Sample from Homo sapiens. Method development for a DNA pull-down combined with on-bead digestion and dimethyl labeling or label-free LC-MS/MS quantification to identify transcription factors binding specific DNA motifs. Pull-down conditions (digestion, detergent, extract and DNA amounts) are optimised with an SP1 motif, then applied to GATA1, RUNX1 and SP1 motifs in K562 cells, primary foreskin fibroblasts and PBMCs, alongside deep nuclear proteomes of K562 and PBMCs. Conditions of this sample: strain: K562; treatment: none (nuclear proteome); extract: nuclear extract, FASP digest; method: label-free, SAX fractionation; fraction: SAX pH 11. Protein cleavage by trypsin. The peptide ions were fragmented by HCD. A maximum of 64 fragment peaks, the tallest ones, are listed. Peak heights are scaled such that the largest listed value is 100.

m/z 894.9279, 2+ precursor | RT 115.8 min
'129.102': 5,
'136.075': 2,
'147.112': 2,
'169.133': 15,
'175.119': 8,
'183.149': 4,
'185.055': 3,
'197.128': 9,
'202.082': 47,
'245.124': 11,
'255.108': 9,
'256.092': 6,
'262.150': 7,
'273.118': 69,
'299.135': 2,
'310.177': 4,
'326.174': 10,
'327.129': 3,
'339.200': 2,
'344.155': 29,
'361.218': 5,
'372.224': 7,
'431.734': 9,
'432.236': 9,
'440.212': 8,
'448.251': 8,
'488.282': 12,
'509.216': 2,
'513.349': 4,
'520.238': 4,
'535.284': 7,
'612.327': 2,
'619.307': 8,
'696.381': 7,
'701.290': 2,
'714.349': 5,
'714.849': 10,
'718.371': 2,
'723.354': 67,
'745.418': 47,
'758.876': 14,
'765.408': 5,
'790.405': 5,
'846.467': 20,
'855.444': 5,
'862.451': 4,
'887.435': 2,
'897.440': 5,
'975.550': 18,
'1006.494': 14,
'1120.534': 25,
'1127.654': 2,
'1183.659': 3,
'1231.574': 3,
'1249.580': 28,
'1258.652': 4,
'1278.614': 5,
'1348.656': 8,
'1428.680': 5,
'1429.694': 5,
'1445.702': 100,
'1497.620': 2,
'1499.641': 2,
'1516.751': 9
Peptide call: NSAAPVENC(+57.02)TPLSSVSR (almost certain)
Calculated monoisotopic mass: 1787.8472 Da; Precursor mass error: -3.3 ppm; Share of listed intensity explained: 77%; Backbone bonds with an ion: 14 of 16; Source protein: Histone-lysine N-methyltransferase 2C (KMT2C, Q8NEZ4); Order not fixed by the main ion series: N1-S2, P11-L12
Peak annotations: y13 at 1445.702, b3 at 273.118, y13++ at 723.354, y7 at 745.418, b2 at 202.082, b4 at 344.155, y11 at 1249.580, y10 at 1120.534, y8 at 846.467, int. PV-CO at 169.133, y14++ at 758.876, y9 at 1006.494, a3 at 245.124, int. PV at 197.128, b3-H2O at 255.108, y4 at 448.251, y1 at 175.119, y12 at 1348.656, int. PVEN at 440.212, y5 at 535.284, y2 at 262.150, b3-NH3 at 256.092, y3 at 361.218, y13-NH3 isotope at 1429.694, y13-NH3 at 1428.680, y13-H2O++ at 714.349, b2-NH3 at 185.055, y11-H2O at 1231.574, b4-NH3 at 327.129, int. AAPV at 339.200, int. PVENC(+57.02)T at 701.290